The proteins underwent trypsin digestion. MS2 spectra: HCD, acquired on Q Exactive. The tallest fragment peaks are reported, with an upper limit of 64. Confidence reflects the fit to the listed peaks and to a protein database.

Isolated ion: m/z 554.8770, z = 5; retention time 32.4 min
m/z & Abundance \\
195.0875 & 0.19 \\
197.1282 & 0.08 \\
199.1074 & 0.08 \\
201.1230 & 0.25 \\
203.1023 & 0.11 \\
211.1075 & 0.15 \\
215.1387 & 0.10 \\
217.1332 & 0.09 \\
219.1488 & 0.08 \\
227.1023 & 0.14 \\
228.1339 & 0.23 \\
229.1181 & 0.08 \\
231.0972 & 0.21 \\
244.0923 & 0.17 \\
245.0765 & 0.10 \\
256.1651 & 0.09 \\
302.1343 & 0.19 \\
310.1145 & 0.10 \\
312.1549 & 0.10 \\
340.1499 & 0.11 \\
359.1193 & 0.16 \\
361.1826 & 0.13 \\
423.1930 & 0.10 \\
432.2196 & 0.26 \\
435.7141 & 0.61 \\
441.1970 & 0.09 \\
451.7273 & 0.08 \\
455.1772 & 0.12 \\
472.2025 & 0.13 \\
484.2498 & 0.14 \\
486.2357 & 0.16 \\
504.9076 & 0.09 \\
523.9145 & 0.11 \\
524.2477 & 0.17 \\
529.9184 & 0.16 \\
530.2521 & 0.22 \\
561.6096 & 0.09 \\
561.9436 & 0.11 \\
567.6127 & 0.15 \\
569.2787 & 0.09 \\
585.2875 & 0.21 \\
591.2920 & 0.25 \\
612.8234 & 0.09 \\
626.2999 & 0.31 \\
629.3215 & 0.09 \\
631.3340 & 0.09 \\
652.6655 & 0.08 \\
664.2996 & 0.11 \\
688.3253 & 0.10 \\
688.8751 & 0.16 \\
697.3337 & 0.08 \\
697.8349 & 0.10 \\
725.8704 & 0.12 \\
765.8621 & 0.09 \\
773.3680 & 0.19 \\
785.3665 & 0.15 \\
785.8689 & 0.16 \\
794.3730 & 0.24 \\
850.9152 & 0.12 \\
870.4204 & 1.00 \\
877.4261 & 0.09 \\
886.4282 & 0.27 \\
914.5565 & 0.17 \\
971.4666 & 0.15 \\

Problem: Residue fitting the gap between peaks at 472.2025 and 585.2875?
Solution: A residue mass of 113.0841, that of leucine or isoleucine (L/I), matches the observed gap of 113.0850.

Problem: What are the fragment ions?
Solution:
361.1826,y3
432.2196,y4
569.2787,y5
626.2999,y6
773.3680,y7
870.4204,y8
435.7141,y8²⁺
971.4666,y9
486.2357,y9²⁺
697.3337,y13²⁺
765.8621,y14²⁺
794.3730,y15²⁺
529.9184,y15³⁺
850.9152,y16²⁺
567.6127,y16³⁺
591.2920,y17³⁺
652.6655,y19³⁺
228.1339,b2
472.2025,b4
585.2875,b5
688.3253,y13-H2O²⁺
785.3665,y15-H2O²⁺
877.4261,y17-H2O²⁺
211.1075,b2-NH3
340.1499,b3-NH3
455.1772,b4-NH3
195.0875,int GH
197.1282,int LT-H2O
199.1074,int TP
201.1230,int DL-CO
203.1023,int TE-CO
215.1387,int LT
229.1181,int DL
231.0972,int TE
244.0923,int NE
245.0765,int ED
256.1651,int AIA
302.1343,int TEA
310.1145,int GHD
359.1193,int NED
530.2521,y15³⁺ M+1
697.8349,y13²⁺ M+1
785.8689,y15-H2O²⁺ M+1

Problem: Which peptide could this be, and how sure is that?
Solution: LNEDLTEAIALGHDLGHTPFGHAGER (almost certain)

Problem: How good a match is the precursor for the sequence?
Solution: The calculated value is m/z 554.8767, and the resulting error is +0.6 ppm.

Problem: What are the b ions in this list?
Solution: b2, b4 and b5.

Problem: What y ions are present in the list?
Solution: y3, y4, y5, y6, y7, y8, y9, y13, y14, y15, y16, y17 and y19.